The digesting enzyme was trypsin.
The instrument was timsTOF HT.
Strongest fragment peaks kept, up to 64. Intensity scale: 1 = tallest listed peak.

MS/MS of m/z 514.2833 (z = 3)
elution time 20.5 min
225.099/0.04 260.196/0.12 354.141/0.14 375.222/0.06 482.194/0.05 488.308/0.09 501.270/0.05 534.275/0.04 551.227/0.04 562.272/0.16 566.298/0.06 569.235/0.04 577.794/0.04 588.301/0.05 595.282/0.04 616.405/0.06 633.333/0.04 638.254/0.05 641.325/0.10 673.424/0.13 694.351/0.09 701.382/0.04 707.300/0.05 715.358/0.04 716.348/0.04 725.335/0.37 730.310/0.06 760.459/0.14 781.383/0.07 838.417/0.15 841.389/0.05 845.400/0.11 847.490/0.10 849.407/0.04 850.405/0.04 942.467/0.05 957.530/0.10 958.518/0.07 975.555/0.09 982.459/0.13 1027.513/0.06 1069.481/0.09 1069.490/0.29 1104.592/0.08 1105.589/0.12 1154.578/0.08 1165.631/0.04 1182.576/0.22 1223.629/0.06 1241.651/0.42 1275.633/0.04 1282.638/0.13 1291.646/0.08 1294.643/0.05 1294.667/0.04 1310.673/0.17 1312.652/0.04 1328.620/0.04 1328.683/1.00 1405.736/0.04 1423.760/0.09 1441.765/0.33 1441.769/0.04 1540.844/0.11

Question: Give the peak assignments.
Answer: 260.196 [y2], 375.222 [y3], 488.308 [y4], 616.405 [y5], 673.424 [y6], 760.459 [y7], 847.490 [y8], 975.555 [y9], 1104.592 [y10], 1241.651 [y11], 1328.683 [y12], 1441.765 [y13], 566.298 [b5], 694.351 [b6], 781.383 [b7], 641.325 [b12^2], 957.530 [y9-H2O], 958.518 [y9-NH3], 1223.629 [y11-H2O], 1310.673 [y12-H2O], 1423.760 [y13-H2O], 850.405 [b8-H2O], 1540.844 [precursor], 225.099 [internal SH], 354.141 [internal SHE]

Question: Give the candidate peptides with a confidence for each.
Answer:
* VISHEQSSGKLDLK - very high